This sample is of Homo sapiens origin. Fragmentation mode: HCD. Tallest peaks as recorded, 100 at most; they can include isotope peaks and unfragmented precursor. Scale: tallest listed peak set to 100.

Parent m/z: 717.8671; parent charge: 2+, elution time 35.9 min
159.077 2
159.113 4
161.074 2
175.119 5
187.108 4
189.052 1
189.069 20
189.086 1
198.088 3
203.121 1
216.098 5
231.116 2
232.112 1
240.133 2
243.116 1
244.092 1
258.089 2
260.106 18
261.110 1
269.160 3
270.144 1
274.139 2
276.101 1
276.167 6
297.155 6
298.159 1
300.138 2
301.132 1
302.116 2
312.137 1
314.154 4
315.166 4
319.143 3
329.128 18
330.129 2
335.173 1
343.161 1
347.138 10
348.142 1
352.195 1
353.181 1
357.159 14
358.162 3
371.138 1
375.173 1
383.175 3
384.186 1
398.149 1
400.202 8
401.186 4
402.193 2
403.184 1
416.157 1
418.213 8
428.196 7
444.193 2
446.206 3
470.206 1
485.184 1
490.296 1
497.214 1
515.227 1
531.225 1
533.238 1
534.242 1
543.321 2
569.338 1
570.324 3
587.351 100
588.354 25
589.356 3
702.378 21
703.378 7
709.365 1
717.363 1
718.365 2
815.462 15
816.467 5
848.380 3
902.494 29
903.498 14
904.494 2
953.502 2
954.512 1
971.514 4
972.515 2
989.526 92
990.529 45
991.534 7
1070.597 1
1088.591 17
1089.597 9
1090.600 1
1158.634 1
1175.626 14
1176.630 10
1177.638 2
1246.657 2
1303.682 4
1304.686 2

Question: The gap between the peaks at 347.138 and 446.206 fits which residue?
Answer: Peak-to-peak difference 99.068; matches valine (V), residue mass 99.068.

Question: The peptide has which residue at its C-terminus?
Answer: Arginine, i.e. R.

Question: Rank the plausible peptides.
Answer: {"MGASVSSLDPTITR": 0.99}

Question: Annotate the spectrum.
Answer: 159.077 int AS, 159.113 int SV-CO, 161.074 a2, 175.119 y1, 187.108 int SV, 189.069 b2, 198.088 int GAS-H2O, 216.098 int GAS, 232.112 a3, 260.106 b3, 261.110 b3 13C, 274.139 int SVS, 276.167 y2, 315.166 int GASV, 319.143 a4, 329.128 b4-H2O, 330.129 b4-H2O 13C, 347.138 b4, 348.142 b4 13C, 403.184 int SSLD, 418.213 a5, 428.196 b5-H2O, 446.206 b5, 490.296 y4, 515.227 b6-H2O, 533.238 b6, 569.338 y5-H2O, 570.324 y5-NH3, 587.351 y5, 588.354 y5 13C, 589.356 y5 13C2, 702.378 y6, 703.378 y6 13C, 815.462 y7, 816.467 y7 13C, 848.380 b9, 902.494 y8, 903.498 y8 13C, 904.494 y8 13C2, 971.514 y9-H2O, 972.515 y9-H2O 13C, 989.526 y9, 990.529 y9 13C, 991.534 y9 13C2, 1088.591 y10, 1089.597 y10 13C, 1090.600 y10 13C2, 1175.626 y11, 1176.630 y11 13C, 1177.638 y11 13C2, 1246.657 y12, 1303.682 y13, 1304.686 y13 13C

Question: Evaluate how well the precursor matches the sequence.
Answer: Computed m/z 717.8665, giving +0.8 ppm error.